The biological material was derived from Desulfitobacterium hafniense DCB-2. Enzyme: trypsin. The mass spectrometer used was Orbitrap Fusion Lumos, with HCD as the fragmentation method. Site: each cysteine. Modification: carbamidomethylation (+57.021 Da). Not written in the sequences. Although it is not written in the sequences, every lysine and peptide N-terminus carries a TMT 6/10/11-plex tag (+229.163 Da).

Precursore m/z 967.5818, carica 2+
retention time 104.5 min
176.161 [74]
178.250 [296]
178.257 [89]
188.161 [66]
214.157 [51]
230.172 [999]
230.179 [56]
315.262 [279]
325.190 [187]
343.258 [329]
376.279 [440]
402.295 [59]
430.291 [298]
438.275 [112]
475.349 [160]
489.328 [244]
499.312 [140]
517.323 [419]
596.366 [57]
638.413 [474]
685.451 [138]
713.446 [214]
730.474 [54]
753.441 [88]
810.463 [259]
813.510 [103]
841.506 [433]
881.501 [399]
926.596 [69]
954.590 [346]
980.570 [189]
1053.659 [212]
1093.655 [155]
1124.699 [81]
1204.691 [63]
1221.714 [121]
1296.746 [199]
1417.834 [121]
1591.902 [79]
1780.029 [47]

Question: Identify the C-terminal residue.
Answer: Residue: lysine (K).

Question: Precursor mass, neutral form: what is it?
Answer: 1933.149 Da, which is the difference m/z − 1.00728 multiplied by 2.

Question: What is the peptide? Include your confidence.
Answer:
  ISSPVQLVAGDYVK, 99%

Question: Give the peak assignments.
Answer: y1 at 376.279, y2 at 475.349, y3 at 638.413, y4 at 753.441, y5 at 810.463, y6 at 881.501, y7 at 980.570, y8 at 1093.655, y9 at 1221.714, y11 at 1417.834, y13 at 1591.902, b1 at 343.258, b2 at 430.291, b3 at 517.323, b5 at 713.446, b6 at 841.506, b7 at 954.590, b8 at 1053.659, b9 at 1124.699, b11 at 1296.746, y9-NH3 at 1204.691, b3-H2O at 499.312, b4-H2O at 596.366, a1 at 315.262, a2 at 402.295, a3 at 489.328, a5 at 685.451, a6 at 813.510, a7 at 926.596, internal PVQ at 325.190, internal PVQL at 438.275, cleaved tag at 230.172